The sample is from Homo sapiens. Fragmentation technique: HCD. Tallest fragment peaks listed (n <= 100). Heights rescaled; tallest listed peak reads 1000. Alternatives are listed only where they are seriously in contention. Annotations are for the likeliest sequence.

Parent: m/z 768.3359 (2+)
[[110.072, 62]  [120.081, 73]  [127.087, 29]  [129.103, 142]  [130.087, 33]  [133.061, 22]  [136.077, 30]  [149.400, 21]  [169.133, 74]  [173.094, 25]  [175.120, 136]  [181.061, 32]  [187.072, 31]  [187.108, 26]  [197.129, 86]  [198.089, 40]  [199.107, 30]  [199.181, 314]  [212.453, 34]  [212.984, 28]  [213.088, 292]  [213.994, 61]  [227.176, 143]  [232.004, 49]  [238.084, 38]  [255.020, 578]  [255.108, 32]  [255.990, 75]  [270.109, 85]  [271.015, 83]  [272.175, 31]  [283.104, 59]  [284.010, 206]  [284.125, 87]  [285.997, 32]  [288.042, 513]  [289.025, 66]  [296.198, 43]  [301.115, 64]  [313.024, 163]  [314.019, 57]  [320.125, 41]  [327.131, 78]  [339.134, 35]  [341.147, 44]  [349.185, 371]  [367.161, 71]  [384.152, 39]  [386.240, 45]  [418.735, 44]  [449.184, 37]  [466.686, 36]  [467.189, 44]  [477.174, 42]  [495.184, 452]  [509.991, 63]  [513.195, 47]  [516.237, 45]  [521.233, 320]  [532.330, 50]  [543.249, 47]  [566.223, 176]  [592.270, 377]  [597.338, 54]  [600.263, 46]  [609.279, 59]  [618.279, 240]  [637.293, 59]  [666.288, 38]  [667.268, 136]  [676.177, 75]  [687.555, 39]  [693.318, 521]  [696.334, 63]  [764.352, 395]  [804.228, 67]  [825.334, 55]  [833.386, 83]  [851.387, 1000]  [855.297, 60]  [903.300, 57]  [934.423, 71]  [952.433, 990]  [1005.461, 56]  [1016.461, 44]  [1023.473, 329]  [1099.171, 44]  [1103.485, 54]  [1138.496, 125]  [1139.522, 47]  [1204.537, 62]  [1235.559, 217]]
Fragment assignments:
y1: 175.120
y3: 349.185
y5: 521.233
y6: 592.270
y7: 693.318
y8: 764.352
y9: 851.387
y10: 952.433
y11: 1023.473
y12: 1138.496
y13: 1235.559
y13 2+: 618.279
b2: 187.072
b4: 301.115
b6: 513.195
y10-H2O: 934.423
y11-H2O: 1005.461
y13-H2O 2+: 609.279
b4-H2O: 283.104
b6-H2O: 495.184
b7-H2O: 566.223
b8-H2O: 667.268
b10-H2O: 825.334
int. AT: 173.094
int. PD: 213.088
int. GPD: 270.109
int. PDA: 284.125
int. GGPD: 327.131
int. GPDA: 341.147
Match: EGGGPDATSATAGDSSR
How sure: very strong, 99%
Also possible: nothing close
Modified residues: none | Molecular formula: C58H94N20O29 | Precursor mass error: +5.0 ppm | Share of listed intensity explained: 59% | Bond coverage: 12 of 16 | Protein match: Protein FAM43A (FAM43A, Q8N2R8) | Residues: 394-410 | Organism: Homo sapiens | Neutral mass: 1534.657 Da | Stretches of unproven order: E1-G2, G13-D14